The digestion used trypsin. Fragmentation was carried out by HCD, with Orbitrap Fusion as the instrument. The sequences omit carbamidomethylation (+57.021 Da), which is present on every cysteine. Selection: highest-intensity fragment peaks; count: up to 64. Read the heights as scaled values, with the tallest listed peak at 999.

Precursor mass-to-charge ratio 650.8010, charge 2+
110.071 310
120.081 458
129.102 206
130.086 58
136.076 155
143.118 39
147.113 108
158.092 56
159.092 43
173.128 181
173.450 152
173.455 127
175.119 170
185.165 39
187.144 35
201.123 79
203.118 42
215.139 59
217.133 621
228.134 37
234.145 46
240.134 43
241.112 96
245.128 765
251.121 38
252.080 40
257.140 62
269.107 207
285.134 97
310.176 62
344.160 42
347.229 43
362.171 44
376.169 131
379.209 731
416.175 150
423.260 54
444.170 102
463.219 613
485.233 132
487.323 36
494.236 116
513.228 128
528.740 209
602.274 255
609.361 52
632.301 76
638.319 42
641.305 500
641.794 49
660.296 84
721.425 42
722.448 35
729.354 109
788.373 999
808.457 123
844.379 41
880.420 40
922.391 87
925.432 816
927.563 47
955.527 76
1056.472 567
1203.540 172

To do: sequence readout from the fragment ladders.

In neutral form, the 2+ precursor at m/z 650.8010 has a mass of 1299.587 Da.

From the C-terminus, the y series, with water plus one proton (19.018) as its origin:
y1 175.119: +156.101 = R
y3 379.209: +204.090 = possibly F + G (order not shown)
y4 494.236: +115.027 = D
y5 641.305: +147.069 = F
y6 788.373: +147.068 = F
y7 925.432: +137.059 = H
y8 1056.472: +131.040 = M
y9 1203.540: +147.068 = F
Final y -> MH+: 97.05 = P

b series, N-terminal end first, starting from the mass of a proton (1.007):
b2 245.128: +244.121 = possibly F + P, or L/I + M (order not shown)
b3 376.169: +131.041 = M
b4 513.228: +137.059 = H
b5 660.296: +147.068 = F
b7 922.391: +262.095 = possibly D + F, or M + M (order not shown)
From the last b ion to the whole peptide (MH+ - H2O): 360.19 = a stretch of undetermined residues

So far the sequence reads PFMHFFD[204.090]R, with masses in place of the unread parts.

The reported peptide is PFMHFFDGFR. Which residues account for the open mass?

204.090: GF, 204.090 by calculation
Its calculated mass is 1299.586 Da, and the precursor gives 1299.587.

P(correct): 99%
Ions assigned: y1 175.119 | y3 379.209 | y4 494.236 | y5 641.305 | y6 788.373 | y7 925.432 | y7++ 463.219 | y8 1056.472 | y8++ 528.740 | y9 1203.540 | y9++ 602.274 | b2 245.128 | b3 376.169 | b4 513.228 | b5 660.296 | b7 922.391 | y1-NH3 158.092 | a2 217.133 | a4 485.233 | a5 632.301 | precursor-H2O++ 641.794 | internal-MH-CO 241.112 | internal-HF-CO 257.140 | internal-MH 269.107 | internal-HF 285.134 | internal-FMH 416.175 | imm(H) 110.071 | imm(F) 120.081